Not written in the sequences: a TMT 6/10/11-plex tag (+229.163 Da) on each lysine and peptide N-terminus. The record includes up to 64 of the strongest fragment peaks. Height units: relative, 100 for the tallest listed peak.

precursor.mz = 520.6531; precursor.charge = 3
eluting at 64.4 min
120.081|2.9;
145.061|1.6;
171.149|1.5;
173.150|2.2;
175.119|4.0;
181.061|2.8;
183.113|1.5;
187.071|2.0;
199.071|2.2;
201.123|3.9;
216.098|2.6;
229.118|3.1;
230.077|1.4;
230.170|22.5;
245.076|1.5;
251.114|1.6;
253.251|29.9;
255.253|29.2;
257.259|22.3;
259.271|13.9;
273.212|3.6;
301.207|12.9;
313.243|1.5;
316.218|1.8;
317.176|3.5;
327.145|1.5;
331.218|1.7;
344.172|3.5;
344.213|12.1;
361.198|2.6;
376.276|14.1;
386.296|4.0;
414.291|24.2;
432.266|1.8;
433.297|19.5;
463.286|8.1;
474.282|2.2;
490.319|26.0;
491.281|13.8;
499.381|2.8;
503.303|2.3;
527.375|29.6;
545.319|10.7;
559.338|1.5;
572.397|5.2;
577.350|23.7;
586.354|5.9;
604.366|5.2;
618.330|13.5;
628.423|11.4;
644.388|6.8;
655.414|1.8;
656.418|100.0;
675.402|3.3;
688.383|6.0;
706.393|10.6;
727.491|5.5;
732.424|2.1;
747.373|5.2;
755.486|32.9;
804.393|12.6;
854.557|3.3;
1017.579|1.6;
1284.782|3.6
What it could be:
1. ALLEVVESGGK	confident
Modifications: only the fixed ones; Calculated mass: 1558.9336 Da; Mass error: +2.5 ppm; Explained intensity: 59%; Bond coverage: 10 of 10; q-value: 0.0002; Taxon: Pisum sativum
Ions assigned:
376.276,y1
433.297,y2
490.319,y3
577.350,y4
706.393,y5
301.207,b1
414.291,b2
527.375,b3
656.418,b4
755.486,b5
854.557,b6
559.338,y4-H2O
688.383,y5-H2O
273.212,a1
386.296,a2
499.381,a3
628.423,a4
727.491,a5
145.061,internal SG
201.123,internal EV-CO
229.118,internal EV
230.170,whole tag
Likely also present: TTADEGLVALWR, 3+, precursor 520.96. Ions: y1 175.119, y2 361.198, b2 432.266, y3 474.282, b3 503.303, y4 545.319, b4 618.330, y5 644.388, b5 747.373, b6 804.393

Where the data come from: Origin (species): Lathyrus oleraceus subsp. oleraceus. Experimental condition: material: seed protein isolate. The protease here was trypsin. Instrument for these spectra: Q Exactive.